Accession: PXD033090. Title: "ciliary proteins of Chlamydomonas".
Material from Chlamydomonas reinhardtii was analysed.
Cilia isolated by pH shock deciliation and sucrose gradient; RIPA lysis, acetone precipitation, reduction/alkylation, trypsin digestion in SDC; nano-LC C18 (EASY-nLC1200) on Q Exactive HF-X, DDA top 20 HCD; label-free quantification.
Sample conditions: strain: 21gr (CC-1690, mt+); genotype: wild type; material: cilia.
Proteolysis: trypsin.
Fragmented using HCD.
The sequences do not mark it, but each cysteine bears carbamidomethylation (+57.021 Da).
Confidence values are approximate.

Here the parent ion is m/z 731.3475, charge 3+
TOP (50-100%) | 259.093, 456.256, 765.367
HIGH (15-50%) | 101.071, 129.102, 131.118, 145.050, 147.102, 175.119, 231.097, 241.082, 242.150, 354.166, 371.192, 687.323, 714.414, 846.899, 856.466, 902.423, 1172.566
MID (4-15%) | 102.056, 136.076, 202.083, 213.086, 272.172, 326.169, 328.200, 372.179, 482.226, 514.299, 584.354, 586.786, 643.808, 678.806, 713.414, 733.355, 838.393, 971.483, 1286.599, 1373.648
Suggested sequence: EELQYGVSNSNDGTNKPSPR
Probability: 99%
Modifications: none
Calculated mass: 2191.0142 Da
Error: +3.0 ppm
Backbone bonds with an ion: 13 of 19
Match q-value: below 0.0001
Labelled peaks: imm Q at 101.071, a1 at 102.056, imm Y at 136.076, y1 at 175.119, int(SN) at 202.083, a2 at 231.097, b2-H2O at 241.082, int(LQ) at 242.150, b2 at 259.093, y2 at 272.172, b3-H2O at 354.166, int(ELQ) at 371.192, b3 at 372.179, y4 at 456.256, b4-H2O at 482.226, y5 at 584.354, y11 2+ at 586.786, y12 2+ at 643.808, y13-NH3 2+ at 678.806, y13 2+ at 687.323, y15 2+ at 765.367, y16-NH3 2+ at 838.393, y16 2+ at 846.899, y8 at 856.466, y17-NH3 2+ at 902.423, y9 at 971.483, y11 at 1172.566, y12 at 1286.599, y13 at 1373.648